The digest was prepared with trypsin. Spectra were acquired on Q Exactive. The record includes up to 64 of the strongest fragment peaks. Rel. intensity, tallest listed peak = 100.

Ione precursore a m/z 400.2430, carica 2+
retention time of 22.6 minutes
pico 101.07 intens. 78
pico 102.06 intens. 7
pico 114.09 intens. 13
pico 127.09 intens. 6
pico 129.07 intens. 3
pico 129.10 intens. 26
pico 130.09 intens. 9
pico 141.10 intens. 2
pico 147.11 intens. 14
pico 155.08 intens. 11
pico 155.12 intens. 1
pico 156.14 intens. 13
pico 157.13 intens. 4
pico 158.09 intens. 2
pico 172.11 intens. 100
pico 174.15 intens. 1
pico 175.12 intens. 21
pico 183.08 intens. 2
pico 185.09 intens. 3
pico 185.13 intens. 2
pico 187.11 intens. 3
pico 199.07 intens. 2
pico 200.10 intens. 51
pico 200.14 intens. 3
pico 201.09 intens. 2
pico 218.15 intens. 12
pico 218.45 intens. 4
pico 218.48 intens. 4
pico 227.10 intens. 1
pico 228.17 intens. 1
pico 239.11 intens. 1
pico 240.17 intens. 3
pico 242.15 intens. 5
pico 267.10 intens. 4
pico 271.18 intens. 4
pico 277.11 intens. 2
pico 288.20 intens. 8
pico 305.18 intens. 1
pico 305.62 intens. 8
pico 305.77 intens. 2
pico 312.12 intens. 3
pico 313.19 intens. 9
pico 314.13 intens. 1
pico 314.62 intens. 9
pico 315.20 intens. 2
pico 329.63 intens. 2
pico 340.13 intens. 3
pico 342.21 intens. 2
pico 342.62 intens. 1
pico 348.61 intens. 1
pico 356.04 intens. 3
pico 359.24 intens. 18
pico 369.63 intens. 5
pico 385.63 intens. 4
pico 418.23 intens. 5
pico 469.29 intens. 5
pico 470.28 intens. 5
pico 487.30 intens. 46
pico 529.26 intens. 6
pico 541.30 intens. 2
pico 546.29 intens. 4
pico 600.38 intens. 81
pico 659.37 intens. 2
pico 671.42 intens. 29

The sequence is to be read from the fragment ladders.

For the precursor at m/z 400.2430 in charge state 2+, the neutral mass is 798.471 Da.

y series, read from the C-terminus, beginning at water plus a proton (19.018):
y1 175.12: +156.10 = R
y2 288.20: +113.08 = L/I
y3 359.24: +71.04 = A
y4 487.30: +128.06 = Q
y5 600.38: +113.08 = L/I
y6 671.42: +71.04 = A
From the last y ion up to MH+: 128.06 = A with the terminal +57.02

Here is the b series, read from the N-terminus and starting from a proton (1.007):
b1 129.07: +128.06 = A with the terminal +57.02
b2 200.10: +71.03 = A
b3 313.19: +113.09 = L/I

The peptide [+57.0215]-AAIQALR is the match, with a theoretical mass of 798.471 Da. The ladders do not distinguish L from I.

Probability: 85%
Marked peaks: 175.12: y1; 288.20: y2; 359.24: y3; 487.30: y4; 600.38: y5; 671.42: y6; 129.07: b1; 200.10: b2; 313.19: b3; 158.09: y1-NH3; 271.18: y2-NH3; 342.21: y3-NH3; 469.29: y4-H2O; 101.07: a1; 172.11: a2; 157.13: int. AI-CO; 185.13: int. AI; 242.15: int. IQ